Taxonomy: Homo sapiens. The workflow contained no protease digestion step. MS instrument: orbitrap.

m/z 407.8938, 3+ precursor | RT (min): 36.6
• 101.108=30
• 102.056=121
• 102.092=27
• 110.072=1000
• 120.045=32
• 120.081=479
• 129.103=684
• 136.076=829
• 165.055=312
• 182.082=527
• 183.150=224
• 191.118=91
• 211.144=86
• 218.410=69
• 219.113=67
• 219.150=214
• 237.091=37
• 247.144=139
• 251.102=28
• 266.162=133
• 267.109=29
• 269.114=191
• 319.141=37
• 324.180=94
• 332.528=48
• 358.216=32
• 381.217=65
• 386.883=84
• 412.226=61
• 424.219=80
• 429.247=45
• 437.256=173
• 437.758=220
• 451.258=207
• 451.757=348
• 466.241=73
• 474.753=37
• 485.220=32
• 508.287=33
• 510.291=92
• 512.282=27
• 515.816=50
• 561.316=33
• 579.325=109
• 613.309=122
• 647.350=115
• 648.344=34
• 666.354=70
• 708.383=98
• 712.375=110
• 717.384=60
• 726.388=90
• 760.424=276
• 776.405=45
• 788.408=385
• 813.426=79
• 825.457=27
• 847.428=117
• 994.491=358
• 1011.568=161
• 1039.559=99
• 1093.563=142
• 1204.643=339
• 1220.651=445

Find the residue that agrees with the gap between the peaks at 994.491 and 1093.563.
Gap of 99.072 observed, consistent with residue mass 99.068 for valine (V).

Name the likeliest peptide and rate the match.
KVFAEHKISY
Conf.: 99%

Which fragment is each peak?
y1 (182.082), y2 (269.114), y4 (510.291), y5 (647.350), y5^2 (324.180), y6 (776.405), y7 (847.428), y7^2 (424.219), y8 (994.491), y9 (1093.563), b6 (712.375), y2-H2O (251.102), b2-NH3 (211.144), b3-NH3 (358.216), b4-NH3 (429.247), b7-NH3^2 (412.226), b9-NH3^2 (512.282), a1 (101.108), FA-CO internal (191.118), FA internal (219.113), VF-CO internal (219.150), VF internal (247.144), HK internal (266.162), EH internal (267.109), AEHK internal (466.241), EHKI internal (508.287), immonium E (102.056), immonium H (110.072), immonium F (120.081), immonium Y (136.076)

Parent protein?
Insulin-like growth factor 2 mRNA-binding protein 1 (IGF2BP1, Q9NZI8), residues 20 to 29.

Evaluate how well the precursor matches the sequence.
The calculated m/z is 407.8924, so the error is +3.4 ppm.

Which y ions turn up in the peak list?
y1, y2, y4, y5, y6, y7, y8 and y9.